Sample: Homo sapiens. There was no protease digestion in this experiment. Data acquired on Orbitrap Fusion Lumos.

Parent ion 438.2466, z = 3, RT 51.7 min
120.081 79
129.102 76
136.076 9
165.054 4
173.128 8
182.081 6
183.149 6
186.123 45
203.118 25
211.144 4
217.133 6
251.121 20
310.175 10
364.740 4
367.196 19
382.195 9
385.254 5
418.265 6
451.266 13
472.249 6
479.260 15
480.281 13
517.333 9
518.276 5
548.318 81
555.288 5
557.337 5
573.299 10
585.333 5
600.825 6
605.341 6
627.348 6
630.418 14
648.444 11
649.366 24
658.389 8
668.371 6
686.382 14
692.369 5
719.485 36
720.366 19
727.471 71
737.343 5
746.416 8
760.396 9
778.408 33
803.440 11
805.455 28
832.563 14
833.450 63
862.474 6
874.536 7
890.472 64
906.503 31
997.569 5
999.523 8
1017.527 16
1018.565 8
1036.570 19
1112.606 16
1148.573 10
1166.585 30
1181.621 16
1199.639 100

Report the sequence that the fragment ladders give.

With a charge of 3+, the precursor at m/z 438.2466 amounts to 1311.718 Da as a neutral molecule.

With water plus a proton (19.018) as the starting point, the y ladder from the C-terminus reads:
y1 182.081: +163.063 = Y
y2 310.175: +128.094 = K
y3 367.196: +57.021 = G
y4 480.281: +113.085 = L/I
y5 627.348: +147.067 = F
y ion 1112.606: +485.258 = an unread stretch
y ion 1199.639: +87.033 = S
Gap from the last y ion to MH+: 113.09 = L/I

Series: b; read from: N-terminus; start: a proton (1.007):
b ion 472.249: +471.242 = an unread stretch
b ion 585.333: +113.084 = L/I
b ion 686.382: +101.049 = T
b ion 833.450: +147.068 = F

Across the two ladders, b 472.249 to the complement of y 1112.606: 271.12 = tentatively D + R, order unknown

Together the steps give LS(271.12 Da)LTFLGKY, with each open stretch written as its mass. Each L may be isoleucine.

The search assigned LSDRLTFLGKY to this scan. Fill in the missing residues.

- DR: calculated 271.128, observed 271.12
Whole peptide: calculated 1311.719 Da, measured 1311.718.

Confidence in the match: 0.99
Peak identities: y(1) at 182.081, y(2) at 310.175, y(3) at 367.196, y(4) at 480.281, y(5) at 627.348, y(9) at 1112.606, y(10) at 1199.639, b(4) at 472.249, b(5) at 585.333, b(6) at 686.382, b(7) at 833.450, y(10)-H2O at 1181.621, b(6)-H2O at 668.371, a(2) at 173.128, a(5) at 557.337, a(6) at 658.389, a(7) at 805.455, F immonium at 120.081, Y immonium at 136.076
Further peaks fit a co-eluting peptide: FMEKETPLRY/3 at m/z 438.56, with y(3) at 451.266, y(4) at 548.318, y(5) at 649.366, y(6) at 778.408, y(7) at 906.503, y(9) at 1166.585